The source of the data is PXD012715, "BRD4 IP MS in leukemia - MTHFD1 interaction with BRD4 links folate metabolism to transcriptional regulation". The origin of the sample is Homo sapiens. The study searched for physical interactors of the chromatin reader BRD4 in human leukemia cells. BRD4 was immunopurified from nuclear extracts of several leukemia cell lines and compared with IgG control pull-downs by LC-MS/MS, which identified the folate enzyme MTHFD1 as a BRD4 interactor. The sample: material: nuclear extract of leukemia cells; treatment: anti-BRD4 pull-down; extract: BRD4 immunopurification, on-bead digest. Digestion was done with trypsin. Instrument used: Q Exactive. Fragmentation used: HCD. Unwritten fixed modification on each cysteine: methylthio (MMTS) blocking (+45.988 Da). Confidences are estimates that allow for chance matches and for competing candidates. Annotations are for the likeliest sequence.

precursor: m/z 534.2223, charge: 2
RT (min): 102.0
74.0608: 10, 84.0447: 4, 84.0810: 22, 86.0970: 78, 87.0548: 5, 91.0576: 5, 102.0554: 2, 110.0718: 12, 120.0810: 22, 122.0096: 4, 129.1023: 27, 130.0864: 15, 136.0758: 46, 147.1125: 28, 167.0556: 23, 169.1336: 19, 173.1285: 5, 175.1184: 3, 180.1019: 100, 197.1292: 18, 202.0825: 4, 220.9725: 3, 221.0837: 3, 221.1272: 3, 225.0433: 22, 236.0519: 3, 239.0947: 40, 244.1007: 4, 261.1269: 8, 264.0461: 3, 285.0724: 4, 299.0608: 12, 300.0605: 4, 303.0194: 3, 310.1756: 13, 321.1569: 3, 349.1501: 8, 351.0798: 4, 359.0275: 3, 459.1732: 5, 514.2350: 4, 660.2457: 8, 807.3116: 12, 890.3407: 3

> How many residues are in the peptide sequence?
Number of residues: 8.

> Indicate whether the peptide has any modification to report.
Yes: oxidation on M2.

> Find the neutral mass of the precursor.
Using (m/z − 1.00728) × 2, the mass is 1066.430 Da.

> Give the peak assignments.
147.1125: y1 +K | 310.1756: y2 +Y | 459.1732: y3 +C | 660.2457: y5 +SN | 807.3116: y6 +F | 261.1269: b2 +LM[Oxidation] | 129.1023: y1-H2O | 130.0864: y1-NH3 | 197.1292: b2-CH4SO | 349.1501: FSN internal | 351.0798: SNC internal | 84.0810: Imm-K-NH3 | 86.0970: Imm-L/I | 87.0548: Imm-N | 120.0810: Imm-F | 136.0758: Imm-Y

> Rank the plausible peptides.
LM[Oxidation]FSNCYK
Posterior probability: 0.99

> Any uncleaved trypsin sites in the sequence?
There are none.

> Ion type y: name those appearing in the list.
y1, y2, y3, y5 and y6.

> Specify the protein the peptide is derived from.
Bromodomain-containing protein 4 (BRD4, O60885), residues 424 to 431; the same sequence is also encoded elsewhere (other genes: 2).